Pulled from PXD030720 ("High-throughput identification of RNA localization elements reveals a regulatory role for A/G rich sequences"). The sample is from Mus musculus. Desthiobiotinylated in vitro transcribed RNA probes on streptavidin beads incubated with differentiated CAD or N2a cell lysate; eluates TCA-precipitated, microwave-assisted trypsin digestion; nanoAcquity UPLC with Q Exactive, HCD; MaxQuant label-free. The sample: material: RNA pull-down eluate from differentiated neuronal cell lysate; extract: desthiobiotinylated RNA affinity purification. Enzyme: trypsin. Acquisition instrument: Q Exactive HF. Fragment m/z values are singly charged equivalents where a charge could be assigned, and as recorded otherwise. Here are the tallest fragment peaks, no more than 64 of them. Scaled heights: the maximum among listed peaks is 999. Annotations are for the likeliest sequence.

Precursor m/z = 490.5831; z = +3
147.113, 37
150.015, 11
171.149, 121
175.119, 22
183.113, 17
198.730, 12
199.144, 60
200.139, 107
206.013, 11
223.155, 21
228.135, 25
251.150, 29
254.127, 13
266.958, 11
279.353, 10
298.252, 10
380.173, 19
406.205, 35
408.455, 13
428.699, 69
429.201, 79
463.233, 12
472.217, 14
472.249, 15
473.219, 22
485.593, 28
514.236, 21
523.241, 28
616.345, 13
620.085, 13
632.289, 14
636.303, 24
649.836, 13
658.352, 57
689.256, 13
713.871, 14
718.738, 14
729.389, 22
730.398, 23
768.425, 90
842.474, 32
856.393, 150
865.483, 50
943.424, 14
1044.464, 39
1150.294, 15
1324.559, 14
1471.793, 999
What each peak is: 171.149 [a2], 175.119 [y1], 199.144 [b2], 380.173 [y7^2], 406.205 [y4], 428.699 [y8^2], 472.217 [y9^2], 636.303 [y12^2], 856.393 [y8], 943.424 [y9], 1044.464 [y10]
Assignment: VVNITSPTHDGSSR, near certain
PTMs: none
Calculated mass: 1468.7270 Da
Error: +0.3 ppm
Share of listed intensity explained: 23%
Bonds covered: 7 of 13
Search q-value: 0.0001